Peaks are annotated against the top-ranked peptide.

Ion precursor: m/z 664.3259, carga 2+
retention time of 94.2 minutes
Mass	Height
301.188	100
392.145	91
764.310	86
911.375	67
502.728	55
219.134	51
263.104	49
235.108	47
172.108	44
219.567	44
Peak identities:
392.145: b3+
764.310: b7+
911.375: b8+
219.134: y2+
263.104: b2+
235.108: a2+
Proposed peptides:
  FDEVSADFVVIS, probability 90%
Modified residues: none; Calculated mass: 1326.6343 Da; Share of listed intensity explained: 62%; From protein: Titin (Ttn, A2ASS6); Organism: Mus musculus; Residues whose order the peaks leave open: F1-D2, V4-D7, I11-S12

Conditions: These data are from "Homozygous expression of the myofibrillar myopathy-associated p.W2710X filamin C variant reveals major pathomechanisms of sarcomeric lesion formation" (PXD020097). Taxon: Mus musculus. Proteolysis: trypsin. Source instrument: Q Exactive.